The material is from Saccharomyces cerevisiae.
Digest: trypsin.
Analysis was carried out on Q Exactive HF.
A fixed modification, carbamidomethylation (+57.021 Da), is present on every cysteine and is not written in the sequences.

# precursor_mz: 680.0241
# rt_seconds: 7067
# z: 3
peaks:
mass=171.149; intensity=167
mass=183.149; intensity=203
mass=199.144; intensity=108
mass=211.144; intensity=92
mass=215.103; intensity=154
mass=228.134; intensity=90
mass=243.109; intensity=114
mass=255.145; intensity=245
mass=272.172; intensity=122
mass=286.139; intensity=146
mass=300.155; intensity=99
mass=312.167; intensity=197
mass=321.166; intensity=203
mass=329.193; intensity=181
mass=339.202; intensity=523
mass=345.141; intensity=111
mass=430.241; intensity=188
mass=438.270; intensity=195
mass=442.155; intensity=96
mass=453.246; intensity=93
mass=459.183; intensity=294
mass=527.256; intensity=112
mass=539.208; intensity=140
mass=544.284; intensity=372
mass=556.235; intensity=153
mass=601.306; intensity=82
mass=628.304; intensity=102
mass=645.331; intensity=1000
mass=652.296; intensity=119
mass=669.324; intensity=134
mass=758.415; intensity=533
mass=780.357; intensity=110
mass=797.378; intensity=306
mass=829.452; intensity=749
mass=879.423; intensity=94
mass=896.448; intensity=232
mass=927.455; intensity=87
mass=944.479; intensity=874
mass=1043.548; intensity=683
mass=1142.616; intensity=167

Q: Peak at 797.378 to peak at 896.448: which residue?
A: The gap equals 99.070 and corresponds to valine (V), which has a residue mass of 99.068.

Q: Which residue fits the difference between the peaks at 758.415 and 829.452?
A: Observed difference: 71.037. Matching residue: alanine (A). Residue mass: 71.037.

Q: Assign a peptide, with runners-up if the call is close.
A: TDQNPIQVVVDAITNTGPR
Reliability: 99%

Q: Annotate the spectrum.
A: 171.149 = internal VV-CO | 183.149 = internal PI-CO | 199.144 = internal VV | 211.144 = internal PI | 215.103 = internal VD | 228.134 = internal QV | 243.109 = internal QN | 255.145 = y2-NH3 | 272.172 = y2 | 286.139 = internal VDA | 300.155 = internal DAI | 312.167 = y3-NH3 | 329.193 = y3 | 339.202 = internal PIQ | 345.141 = b3 | 430.241 = y4 | 438.270 = internal PIQV | 442.155 = b4-NH3 | 453.246 = internal QNPI | 459.183 = b4 | 527.256 = y5-NH3 | 539.208 = b5-NH3 | 544.284 = y5 | 556.235 = b5 | 628.304 = y6-NH3 | 645.331 = y6 | 652.296 = b6-NH3 | 669.324 = b6 | 758.415 = y7 | 780.357 = b7-NH3 | 797.378 = b7 | 829.452 = y8 | 879.423 = b8-NH3 | 896.448 = b8 | 927.455 = y9-NH3 | 944.479 = y9 | 1043.548 = y10 | 1142.616 = y11